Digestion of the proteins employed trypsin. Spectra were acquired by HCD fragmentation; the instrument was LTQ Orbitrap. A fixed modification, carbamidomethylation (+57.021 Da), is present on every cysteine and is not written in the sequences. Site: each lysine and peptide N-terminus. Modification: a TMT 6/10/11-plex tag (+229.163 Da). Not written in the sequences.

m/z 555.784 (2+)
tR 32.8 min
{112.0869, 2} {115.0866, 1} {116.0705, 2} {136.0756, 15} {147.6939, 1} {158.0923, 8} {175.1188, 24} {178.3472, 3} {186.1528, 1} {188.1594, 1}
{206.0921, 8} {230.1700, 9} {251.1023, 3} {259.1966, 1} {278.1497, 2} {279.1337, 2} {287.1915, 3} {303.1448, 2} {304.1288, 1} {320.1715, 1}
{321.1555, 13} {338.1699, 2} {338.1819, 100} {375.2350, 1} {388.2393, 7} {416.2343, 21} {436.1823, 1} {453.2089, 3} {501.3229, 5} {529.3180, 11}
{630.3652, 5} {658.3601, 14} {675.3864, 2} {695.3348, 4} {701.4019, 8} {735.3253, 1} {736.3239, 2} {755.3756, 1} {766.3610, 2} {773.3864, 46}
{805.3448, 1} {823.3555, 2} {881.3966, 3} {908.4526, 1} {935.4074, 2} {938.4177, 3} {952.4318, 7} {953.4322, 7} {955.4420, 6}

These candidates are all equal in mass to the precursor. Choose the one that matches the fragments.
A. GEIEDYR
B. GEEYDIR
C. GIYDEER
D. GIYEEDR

Option A: GEIEDYR.

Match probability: 0.99
Peaks accounted for:
imm. R-NH3	112.0869
imm. Y	136.0756
y1-NH3	158.0923
y1	175.1188
tag ion	230.1700
a1	259.1966
b1	287.1915
y2-H2O	320.1715
y2-NH3	321.1555
y2	338.1819
a2	388.2393
b2	416.2343
y3-NH3	436.1823
y3	453.2089
a3	501.3229
b3	529.3180
a4	630.3652
b4	658.3601
y5	695.3348
b5-H2O	755.3756
b5	773.3864